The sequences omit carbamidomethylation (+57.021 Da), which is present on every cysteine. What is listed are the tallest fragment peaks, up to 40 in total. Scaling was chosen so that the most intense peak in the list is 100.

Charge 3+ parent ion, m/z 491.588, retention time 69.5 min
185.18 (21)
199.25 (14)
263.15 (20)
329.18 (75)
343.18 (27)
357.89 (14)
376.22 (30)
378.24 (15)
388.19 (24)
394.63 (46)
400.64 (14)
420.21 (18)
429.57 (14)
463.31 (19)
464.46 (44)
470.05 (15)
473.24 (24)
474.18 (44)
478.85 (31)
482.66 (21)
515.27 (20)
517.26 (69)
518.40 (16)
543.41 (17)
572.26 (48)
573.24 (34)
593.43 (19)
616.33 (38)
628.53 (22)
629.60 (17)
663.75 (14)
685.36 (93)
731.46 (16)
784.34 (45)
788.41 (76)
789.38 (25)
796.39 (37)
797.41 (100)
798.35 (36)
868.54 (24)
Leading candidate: DRGWGIGDVEVAAK 0.99
Modified residues: none
Monoisotopic mass: 1471.7419 Da
Matched intensity: 53%
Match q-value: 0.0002
Observed mass: 1471.742 Da
Assigned peaks: 685.36 is b6, 788.41 is y8, 329.18 is b3, 517.26 is y5, 572.26 is b5, 394.63 is y8(2+), 616.33 is y6, 478.85 is b9(2+), 343.18 is b6(2+), 789.38 is y8 iso1, 388.19 is y4, 628.53 is b12(2+), 515.27 is b4, 420.21 is b8-18(2+), 543.41 is b10(2+), 518.40 is y5 iso1, 731.46 is y7, 663.75 is b13(2+), 429.57 is b8(2+)

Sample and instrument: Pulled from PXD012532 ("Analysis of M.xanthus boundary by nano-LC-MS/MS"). The sample derives from Myxococcus xanthus DK 1622. Recorded for this sample: strain: DK1622; material: colony cells from interaction zone; medium: CTT agar (1.5%); pairing: wild type with wild type (non-boundary); genotype: wild type. Protease for the digest: trypsin. The mass spectrometer used was LTQ Orbitrap Velos, with CID as the fragmentation method. Fragments were measured at unit resolution, so match them within 0.5 m/z.